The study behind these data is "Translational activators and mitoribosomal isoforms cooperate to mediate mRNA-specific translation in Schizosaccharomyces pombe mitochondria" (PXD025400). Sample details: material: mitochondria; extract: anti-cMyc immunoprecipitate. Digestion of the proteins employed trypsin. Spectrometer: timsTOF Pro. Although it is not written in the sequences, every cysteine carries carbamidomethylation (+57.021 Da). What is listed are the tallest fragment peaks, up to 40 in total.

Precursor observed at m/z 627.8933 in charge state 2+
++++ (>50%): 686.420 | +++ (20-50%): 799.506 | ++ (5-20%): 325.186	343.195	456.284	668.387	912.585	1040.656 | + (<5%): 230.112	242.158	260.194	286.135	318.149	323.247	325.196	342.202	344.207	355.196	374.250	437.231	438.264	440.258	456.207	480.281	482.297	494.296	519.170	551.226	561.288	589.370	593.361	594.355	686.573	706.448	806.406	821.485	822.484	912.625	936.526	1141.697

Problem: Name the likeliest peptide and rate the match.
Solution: ITQLIPSLTIR [high, 99%]

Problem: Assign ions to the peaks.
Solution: 230.11: int. TQ; 325.19: b3-H2O; 343.20: b3; 456.28: b4; 589.37: y5; 686.42: y6; 799.51: y7; 912.59: y8; 1040.66: y9; 1141.70: y10
Probable second peptide in the scan: LGM[Oxidation]DDILGYLK (2+, m/z 627.32): 318.15: b3; 480.28: y4; 706.45: y6; 821.49: y7